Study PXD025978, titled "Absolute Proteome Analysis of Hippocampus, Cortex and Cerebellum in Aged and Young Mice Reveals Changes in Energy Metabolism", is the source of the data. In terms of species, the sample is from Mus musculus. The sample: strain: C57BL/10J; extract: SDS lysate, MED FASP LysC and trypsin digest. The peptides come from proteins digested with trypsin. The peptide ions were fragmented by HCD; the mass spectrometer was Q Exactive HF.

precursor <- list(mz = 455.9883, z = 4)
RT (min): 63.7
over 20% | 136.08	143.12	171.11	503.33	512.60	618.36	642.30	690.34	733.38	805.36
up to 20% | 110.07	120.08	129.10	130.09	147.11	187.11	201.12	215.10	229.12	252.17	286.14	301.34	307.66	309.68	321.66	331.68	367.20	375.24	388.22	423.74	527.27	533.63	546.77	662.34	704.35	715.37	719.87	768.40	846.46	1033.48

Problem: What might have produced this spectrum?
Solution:
1. AVDPMRAAYLDDLRSK (firm)

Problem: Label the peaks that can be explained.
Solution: 143.12 is a2 | 733.38 is y6 | 136.08 is imm Y | 503.33 is y4 | 690.34 is int(PMRAAY) | 171.11 is b2 | 618.36 is y5 | 512.60 is y13+++ | 201.12 is int(LD-CO) | 846.46 is y7 | 768.40 is y13++ | 527.27 is int(PMRAA) | 252.17 is y4++ | 187.11 is int(VD-CO) | 129.10 is y1-H2O | 147.11 is y1 | 719.87 is y12++ | 286.14 is b3 | 309.68 is y5++ | 130.09 is y1-NH3 | 423.74 is y7++ | 367.20 is y6++ | 715.37 is y6-H2O | 215.10 is int(VD) | 229.12 is int(LD)

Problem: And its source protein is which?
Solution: Geranylgeranyl transferase type-2 subunit alpha (Rabggta, Q9JHK4), residues 413 to 428.

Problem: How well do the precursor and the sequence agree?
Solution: The calculated m/z comes out at 455.9885, for an error of -0.5 ppm.